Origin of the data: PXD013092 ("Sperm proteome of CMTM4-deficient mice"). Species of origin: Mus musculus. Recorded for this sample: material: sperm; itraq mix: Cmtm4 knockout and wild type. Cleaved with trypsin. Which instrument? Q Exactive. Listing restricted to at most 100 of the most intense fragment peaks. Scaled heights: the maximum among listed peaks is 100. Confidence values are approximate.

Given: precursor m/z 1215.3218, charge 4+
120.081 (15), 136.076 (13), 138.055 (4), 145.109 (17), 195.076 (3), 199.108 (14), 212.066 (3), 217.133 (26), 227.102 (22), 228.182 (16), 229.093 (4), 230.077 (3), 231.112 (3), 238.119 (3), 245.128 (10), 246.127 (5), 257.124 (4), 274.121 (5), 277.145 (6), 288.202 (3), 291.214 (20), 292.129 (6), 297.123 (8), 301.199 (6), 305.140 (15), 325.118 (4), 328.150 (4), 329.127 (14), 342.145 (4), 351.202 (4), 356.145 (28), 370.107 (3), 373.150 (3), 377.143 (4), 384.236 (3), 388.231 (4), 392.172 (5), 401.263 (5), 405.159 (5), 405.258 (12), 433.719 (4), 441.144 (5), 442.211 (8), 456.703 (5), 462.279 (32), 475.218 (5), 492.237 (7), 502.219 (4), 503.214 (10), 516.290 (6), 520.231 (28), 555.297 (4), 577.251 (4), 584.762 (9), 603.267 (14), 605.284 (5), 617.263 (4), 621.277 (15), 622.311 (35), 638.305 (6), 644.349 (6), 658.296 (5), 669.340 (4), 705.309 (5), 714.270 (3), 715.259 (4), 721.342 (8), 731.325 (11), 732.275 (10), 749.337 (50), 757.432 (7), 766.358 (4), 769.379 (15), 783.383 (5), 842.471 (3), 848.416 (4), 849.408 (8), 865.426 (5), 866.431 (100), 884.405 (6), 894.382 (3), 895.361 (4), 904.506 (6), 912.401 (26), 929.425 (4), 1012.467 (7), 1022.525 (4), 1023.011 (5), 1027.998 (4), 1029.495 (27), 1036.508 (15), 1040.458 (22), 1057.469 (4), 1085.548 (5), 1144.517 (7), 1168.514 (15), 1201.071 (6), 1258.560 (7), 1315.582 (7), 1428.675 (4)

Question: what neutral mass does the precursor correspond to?
M = (m/z − 1.00728) × 4 = 4857.258 Da.

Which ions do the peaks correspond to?
291.214 → y1 +K(itraq4)
405.258 → y2 +N
462.279 → y3 +G
622.311 → y4 +C(cam)
769.379 → y5 +F
866.431 → y6 +P
433.719 → y6^2
1029.495 → y7 +Y
1144.517 → y8 +D
1258.560 → y9 +N
305.140 → b1 +(itraq4)-C(cam)
392.172 → b2 +S
520.231 → b3 +Q
621.277 → b4 +T
749.337 → b5 +Q
912.401 → b6 +Y
1040.458 → b7 +Q
1168.514 → b8 +Q
1315.582 → b9 +F
1428.675 → b10 +L
1036.508 → b14^2
388.231 → y2-17
605.284 → y4-17
849.408 → y6-17
1012.467 → y7-17
502.219 → b3-18
603.267 → b4-18
731.325 → b5-18
894.382 → b6-18
1027.998 → b14-17^2
277.145 → a1
492.237 → a3
721.342 → a5
884.405 → a6
199.108 → int(PE-28)
217.133 → int(PF-28)
227.102 → int(PE)
229.093 → int(NN)
230.077 → int(ND)
245.128 → int(PF)
246.127 → int(C(cam)I-28)
257.124 → int(QQ)
274.121 → int(C(cam)I)
292.129 → int(QY)
329.127 → int(PAC(cam))
356.145 → int(PEE)
377.143 → int(FND)
401.263 → int(QK(itraq4))
405.159 → int(PFC(cam))
442.211 → int(PAC(cam)I)
503.214 → int(FPEE)
516.290 → int(DQK(itraq4))
555.297 → int(PAC(cam)IL)
644.349 → int(QDQK(itraq4))
669.340 → int(PAC(cam)ILN)
120.081 → immonium F
136.076 → immonium Y
145.109 → cleaved tag

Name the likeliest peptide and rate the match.
1) (itraq4)-C(cam)SQTQYQQFLQDQK(itraq4)PAC(cam)ILNNPFPEEFNDYPFC(cam)GNK(itraq4): 99%

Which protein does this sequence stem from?
Disintegrin and metalloproteinase domain-containing protein 7 (Adam7, O35227), residues 372 to 407.

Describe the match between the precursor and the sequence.
The expected m/z is 1215.3230, making the error -1.0 ppm.